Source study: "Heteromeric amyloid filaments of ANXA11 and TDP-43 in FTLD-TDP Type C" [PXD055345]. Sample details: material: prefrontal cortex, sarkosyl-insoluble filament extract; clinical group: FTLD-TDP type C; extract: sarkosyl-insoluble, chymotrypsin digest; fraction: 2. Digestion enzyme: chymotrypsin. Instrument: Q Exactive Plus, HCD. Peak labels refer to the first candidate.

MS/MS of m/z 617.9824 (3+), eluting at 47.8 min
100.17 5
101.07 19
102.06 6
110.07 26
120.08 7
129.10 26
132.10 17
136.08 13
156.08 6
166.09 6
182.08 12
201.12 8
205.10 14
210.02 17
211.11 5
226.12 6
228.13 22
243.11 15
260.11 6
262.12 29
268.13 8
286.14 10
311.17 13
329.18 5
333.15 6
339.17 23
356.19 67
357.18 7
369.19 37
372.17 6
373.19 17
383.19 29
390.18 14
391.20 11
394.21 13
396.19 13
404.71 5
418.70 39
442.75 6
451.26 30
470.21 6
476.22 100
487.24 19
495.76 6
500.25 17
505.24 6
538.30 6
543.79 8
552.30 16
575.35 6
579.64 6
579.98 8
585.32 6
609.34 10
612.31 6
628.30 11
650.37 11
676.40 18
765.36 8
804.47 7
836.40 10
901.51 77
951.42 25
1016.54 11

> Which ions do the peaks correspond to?
imm. Q at 101.07, imm. H at 110.07, y1 at 132.10, a2 at 201.12, b2-H2O at 211.11, int(PQ) at 226.12, b6^2 at 383.19, b7^2 at 418.70, y8-NH3^2 at 442.75, y8^2 at 451.26, b8^2 at 476.22, b4 at 500.25, y5 at 575.35, y15^3 at 579.64, prec-NH3^3 at 612.31, b5 at 628.30, y6 at 676.40, b6 at 765.36, b7 at 836.40, y8 at 901.51, b8 at 951.42, y9 at 1016.54

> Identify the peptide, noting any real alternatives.
#1 DLRDQHADPQTSRSLL: near certain